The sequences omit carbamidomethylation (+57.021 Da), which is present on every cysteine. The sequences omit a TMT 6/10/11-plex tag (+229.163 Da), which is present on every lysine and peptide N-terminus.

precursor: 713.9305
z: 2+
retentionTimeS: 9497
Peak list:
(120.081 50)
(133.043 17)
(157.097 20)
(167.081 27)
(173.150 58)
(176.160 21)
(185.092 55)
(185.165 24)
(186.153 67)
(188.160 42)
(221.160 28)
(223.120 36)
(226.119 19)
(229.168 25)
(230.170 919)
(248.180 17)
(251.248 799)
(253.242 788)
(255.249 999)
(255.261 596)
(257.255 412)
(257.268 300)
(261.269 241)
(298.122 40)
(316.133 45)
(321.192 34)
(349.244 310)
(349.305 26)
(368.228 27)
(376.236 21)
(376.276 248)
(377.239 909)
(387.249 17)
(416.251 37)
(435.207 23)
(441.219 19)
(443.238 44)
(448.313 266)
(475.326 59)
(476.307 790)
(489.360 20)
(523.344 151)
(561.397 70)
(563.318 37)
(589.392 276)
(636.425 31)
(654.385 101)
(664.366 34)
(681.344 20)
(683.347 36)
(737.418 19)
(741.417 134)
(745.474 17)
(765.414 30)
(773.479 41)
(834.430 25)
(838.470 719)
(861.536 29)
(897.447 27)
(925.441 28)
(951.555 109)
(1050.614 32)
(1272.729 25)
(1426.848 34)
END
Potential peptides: {"FVIPSMFK": "firm, 99%"}
PTMs: only the fixed ones | Calculated monoisotopic mass: 1425.8460 Da | Error: +0.3 ppm | Share of listed intensity explained: 50% | Source protein: aconitate hydratase (A0A3Q2DEW0) | Species: Cyprinodon variegatus | Neutral mass: 1425.846 Da
Marked peaks:
immonium F 120.081
whole tag 230.170
int(PSM-H2O) 298.122
int(PSM) 316.133
a1 349.244
y1 376.276
b1 377.239
a2 448.313
b2 476.307
y2 523.344
a3 561.397
b3 589.392
y3 654.385
y4 741.417
b5 773.479
y5 838.470
y6 951.555
y7 1050.614
prec 1426.848
Likely co-fragmented peptide: WFTTCINQPQFLK, charge 3, m/z 714.39; its peaks: y2 489.360, b2 563.318, y3 636.425, b3 664.366, b4 765.414, y5 861.536, b5 925.441

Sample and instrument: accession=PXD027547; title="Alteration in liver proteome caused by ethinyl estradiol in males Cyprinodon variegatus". Origin (species): Cyprinodon variegatus. Recorded for this sample: run type: fraction series; material: liver; sex: male; TMT mix: 5 ethinyl estradiol 100 ng/L pools and 5 solvent control (DMSO) pools; time: 7 days exposure. For digestion, trypsin was used. Measurements were performed with LTQ Orbitrap Elite as the instrument.